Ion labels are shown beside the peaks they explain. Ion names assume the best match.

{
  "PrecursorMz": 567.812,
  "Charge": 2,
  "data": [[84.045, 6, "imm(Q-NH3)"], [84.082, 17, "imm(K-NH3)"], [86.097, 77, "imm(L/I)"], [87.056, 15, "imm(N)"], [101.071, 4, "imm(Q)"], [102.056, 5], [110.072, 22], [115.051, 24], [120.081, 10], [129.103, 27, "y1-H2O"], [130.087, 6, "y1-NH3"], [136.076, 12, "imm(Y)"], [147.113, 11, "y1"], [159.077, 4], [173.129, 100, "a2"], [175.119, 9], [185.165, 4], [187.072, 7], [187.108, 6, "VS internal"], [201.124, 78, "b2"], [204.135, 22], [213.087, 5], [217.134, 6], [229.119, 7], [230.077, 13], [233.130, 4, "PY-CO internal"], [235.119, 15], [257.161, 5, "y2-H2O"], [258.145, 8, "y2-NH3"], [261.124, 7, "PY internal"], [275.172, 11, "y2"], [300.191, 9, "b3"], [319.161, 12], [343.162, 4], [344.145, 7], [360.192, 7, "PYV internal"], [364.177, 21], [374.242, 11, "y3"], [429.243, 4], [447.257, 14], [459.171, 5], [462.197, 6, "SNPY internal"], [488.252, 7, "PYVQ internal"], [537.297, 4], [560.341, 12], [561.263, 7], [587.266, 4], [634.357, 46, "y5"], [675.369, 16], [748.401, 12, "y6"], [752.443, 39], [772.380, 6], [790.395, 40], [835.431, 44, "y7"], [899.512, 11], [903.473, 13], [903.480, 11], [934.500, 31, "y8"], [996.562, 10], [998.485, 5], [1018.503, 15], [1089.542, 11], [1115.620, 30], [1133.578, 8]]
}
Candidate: SLVSNPYVQK
Probability correct: 99%
Modifications: none | Bond coverage: 7 of 9 | Precursor neutral mass: 1133.609 Da

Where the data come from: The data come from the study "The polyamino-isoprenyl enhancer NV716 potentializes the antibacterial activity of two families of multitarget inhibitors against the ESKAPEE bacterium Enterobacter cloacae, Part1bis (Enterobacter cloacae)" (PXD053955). Taxon: Enterobacter cloacae. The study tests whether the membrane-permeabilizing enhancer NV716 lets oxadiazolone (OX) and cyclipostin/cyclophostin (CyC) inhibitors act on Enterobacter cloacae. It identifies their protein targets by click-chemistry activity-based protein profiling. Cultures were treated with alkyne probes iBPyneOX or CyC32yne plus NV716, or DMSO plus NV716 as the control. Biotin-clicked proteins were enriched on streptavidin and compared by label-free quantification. Experimental condition: strain: ATCC 23355; material: cell lysate; extract: streptavidin enrichment of click-labelled proteins. Enzyme used for proteolysis: trypsin. The instrument in this experiment was Q Exactive Plus. Note that fragments of known charge are reported as if singly charged.